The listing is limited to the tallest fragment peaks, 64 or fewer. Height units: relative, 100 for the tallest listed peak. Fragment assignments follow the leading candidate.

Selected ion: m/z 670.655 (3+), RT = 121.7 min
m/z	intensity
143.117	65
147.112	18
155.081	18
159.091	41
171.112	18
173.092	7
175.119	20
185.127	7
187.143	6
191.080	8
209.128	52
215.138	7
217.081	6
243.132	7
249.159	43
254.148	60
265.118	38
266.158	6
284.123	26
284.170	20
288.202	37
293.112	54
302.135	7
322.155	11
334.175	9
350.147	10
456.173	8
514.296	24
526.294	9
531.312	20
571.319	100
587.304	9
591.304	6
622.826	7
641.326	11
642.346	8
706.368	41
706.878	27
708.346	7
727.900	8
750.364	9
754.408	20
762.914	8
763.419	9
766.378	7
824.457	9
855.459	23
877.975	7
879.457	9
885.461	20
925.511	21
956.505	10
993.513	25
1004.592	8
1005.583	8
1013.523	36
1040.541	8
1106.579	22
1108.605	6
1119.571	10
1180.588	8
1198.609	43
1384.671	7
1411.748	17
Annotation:
mz,ion
147.11,y1
284.17,y2
526.29,y4
641.33,y5
754.41,y6
855.46,y7
956.51,y8
1013.52,y9
1198.61,y11
1384.67,y12
171.11,b2
334.18,b3
266.16,y2-18
1180.59,y11-18
143.12,a2
456.17,internal YEY
159.09,immonium W
Sequences that fit:
1) GIYEYWGQGTTLDELHK	confident
Calculated monoisotopic mass: 2008.9531 Da | Share of listed intensity explained: 28% | Organism: Saccharomyces cerevisiae | Neutral mass: 2008.943 Da | Stretches of unproven order: G1-I2, E4-Y5, G7-Q8, E14-L15

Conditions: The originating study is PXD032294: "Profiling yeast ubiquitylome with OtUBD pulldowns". The material is from Saccharomyces cerevisiae. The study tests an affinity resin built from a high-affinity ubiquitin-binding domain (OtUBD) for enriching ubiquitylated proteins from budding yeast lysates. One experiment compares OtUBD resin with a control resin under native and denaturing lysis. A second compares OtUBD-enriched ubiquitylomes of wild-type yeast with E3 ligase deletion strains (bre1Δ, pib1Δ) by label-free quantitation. Conditions of this sample: material: whole cell lysate, affinity pulldown eluate; medium: YPD; time: mid-exponential phase. Peptides were generated by digestion with trypsin. What were the spectra measured on? Q Exactive.